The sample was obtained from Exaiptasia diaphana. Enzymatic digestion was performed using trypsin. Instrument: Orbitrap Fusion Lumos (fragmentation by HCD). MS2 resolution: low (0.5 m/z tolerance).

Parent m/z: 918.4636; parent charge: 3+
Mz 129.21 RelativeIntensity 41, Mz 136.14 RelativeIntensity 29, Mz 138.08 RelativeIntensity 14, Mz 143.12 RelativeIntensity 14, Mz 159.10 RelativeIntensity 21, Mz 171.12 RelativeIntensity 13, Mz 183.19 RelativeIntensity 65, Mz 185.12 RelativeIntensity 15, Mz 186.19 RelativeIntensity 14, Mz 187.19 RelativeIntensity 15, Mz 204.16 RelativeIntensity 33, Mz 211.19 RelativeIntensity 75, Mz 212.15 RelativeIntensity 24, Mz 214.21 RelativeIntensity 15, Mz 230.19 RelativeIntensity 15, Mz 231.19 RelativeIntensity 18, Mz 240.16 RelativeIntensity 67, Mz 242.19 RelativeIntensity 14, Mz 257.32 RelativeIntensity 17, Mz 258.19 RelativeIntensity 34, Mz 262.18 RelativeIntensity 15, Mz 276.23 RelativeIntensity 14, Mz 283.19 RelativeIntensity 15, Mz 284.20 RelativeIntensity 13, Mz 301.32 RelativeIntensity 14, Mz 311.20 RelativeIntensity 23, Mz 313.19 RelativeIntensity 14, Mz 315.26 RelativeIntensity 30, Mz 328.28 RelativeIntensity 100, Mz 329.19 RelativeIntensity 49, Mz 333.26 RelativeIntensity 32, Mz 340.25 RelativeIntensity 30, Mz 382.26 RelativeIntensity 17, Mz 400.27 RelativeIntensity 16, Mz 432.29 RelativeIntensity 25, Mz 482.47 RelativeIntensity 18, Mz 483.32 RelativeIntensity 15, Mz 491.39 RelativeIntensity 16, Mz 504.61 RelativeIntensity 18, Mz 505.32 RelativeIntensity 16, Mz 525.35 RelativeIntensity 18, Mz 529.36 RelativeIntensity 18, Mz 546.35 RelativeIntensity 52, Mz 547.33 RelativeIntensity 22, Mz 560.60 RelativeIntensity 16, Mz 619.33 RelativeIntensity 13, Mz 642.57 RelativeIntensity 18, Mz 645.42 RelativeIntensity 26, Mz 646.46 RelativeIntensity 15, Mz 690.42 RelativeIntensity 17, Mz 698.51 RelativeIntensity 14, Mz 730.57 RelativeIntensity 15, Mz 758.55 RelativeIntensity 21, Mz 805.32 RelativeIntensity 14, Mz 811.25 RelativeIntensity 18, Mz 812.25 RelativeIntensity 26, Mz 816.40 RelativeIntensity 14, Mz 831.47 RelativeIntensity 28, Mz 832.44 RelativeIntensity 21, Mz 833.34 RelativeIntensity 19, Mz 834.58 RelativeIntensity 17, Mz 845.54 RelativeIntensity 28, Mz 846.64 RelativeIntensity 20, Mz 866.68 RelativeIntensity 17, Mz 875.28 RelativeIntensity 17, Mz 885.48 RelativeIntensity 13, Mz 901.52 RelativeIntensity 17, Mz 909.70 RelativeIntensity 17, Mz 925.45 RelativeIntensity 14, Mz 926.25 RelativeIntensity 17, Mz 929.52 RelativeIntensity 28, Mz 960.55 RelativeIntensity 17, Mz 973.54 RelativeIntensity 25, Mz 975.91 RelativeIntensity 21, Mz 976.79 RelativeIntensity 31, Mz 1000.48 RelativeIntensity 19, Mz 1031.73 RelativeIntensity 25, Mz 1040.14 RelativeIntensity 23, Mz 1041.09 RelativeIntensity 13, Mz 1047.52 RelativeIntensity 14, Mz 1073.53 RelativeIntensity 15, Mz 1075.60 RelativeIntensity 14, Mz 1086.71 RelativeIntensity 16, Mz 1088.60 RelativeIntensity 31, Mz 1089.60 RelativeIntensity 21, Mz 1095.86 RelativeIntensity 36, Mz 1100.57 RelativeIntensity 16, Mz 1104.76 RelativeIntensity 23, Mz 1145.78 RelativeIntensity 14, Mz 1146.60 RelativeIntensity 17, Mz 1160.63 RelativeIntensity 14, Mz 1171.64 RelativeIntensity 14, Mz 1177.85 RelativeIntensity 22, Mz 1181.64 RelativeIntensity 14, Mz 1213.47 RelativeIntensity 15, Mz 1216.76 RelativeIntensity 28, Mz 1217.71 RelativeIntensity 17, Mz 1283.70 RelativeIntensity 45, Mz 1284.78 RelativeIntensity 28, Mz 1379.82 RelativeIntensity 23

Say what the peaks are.
204.16 (y2) | 333.26 (y3) | 432.29 (y4) | 546.35 (y5) | 645.42 (y6) | 758.55 (y7) | 845.54 (y8) | 973.54 (y9) | 1088.60 (y10) | 1216.76 (y11) | 1379.82 (y12) | 690.42 (y12²⁺) | 811.25 (y14²⁺) | 875.28 (y15²⁺) | 925.45 (y16²⁺) | 1040.14 (y18²⁺) | 1177.85 (y20²⁺) | 1213.47 (y21²⁺) | 159.10 (b2) | 258.19 (b3) | 400.27 (b5) | 1104.76 (b20²⁺) | 129.21 (y1-H2O) | 187.19 (y2-NH3) | 315.26 (y3-H2O) | 240.16 (b3-H2O) | 311.20 (b4-H2O) | 382.26 (b5-H2O) | 230.19 (a3) | 529.36 (y5-NH3 or b6-H2O) | 136.14 (immonium Y) | 1089.60 (y10 isotope) | 1217.71 (y11 isotope)

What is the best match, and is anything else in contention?
ASVAAM(+15.99)QQTTQQIYKDQSLVNVEGK [99%]